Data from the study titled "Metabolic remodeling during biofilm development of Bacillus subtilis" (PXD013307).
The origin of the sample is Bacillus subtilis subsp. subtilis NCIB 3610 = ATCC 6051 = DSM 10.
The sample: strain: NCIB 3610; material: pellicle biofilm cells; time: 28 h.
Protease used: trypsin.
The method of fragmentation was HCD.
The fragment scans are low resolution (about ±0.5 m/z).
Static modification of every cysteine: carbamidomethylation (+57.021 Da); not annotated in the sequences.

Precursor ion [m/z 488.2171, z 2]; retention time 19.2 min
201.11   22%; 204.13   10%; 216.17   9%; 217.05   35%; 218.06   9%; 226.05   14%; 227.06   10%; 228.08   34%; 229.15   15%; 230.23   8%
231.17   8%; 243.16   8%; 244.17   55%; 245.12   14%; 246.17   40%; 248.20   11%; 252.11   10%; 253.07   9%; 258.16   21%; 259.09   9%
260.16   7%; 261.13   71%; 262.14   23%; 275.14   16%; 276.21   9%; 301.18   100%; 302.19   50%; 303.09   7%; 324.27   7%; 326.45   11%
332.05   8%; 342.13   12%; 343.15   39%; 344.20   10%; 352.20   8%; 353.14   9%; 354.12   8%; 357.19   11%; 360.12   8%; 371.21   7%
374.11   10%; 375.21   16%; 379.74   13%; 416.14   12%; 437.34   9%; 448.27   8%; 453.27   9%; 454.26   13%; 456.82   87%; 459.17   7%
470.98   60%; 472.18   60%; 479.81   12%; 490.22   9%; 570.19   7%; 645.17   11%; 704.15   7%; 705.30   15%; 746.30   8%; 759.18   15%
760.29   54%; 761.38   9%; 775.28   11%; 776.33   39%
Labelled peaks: 204.13 y2, 217.05 b2, 301.18 y3, 332.05 b3, 371.21 y7-H2O 2+, 416.14 y4, 759.18 y7
Best candidate: SEDDLDPGK (confidence 90%)
Molecular formula: C39H62N10O19 | Theoretical neutral mass: 974.4193 Da | Error: +0.4 ppm | Bonds covered: 5 of 8 | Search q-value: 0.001 | Residues the ladder does not order: S1-E2, D4-L5, G8-K9